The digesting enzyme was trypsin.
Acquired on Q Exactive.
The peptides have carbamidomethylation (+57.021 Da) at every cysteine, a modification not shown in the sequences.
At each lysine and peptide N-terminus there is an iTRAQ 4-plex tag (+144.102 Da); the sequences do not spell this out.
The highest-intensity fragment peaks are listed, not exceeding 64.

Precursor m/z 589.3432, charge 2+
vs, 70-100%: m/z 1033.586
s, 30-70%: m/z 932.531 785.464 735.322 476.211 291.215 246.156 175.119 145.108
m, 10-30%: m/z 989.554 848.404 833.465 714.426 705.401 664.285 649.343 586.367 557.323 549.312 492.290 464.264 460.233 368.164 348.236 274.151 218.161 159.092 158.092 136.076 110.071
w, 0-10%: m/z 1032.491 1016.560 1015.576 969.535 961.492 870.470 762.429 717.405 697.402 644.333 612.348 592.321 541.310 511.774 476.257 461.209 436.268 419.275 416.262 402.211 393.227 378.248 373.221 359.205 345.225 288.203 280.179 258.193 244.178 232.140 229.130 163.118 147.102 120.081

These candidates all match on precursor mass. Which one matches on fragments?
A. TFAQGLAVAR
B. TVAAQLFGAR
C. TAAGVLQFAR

A.

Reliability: very strong
Peak assignments: 120.081 imm F, 145.108 whole tag, 158.092 y1-17, 175.119 y1, 218.161 a1, 229.130 y2-17, 246.156 b1, 345.225 y3, 393.227 b2, 416.262 y4, 436.268 a3, 464.264 b3, 586.367 y6, 592.321 b4, 649.343 b5, 697.402 y7-17, 714.426 y7, 762.429 b6, 785.464 y8, 833.465 b7, 932.531 b8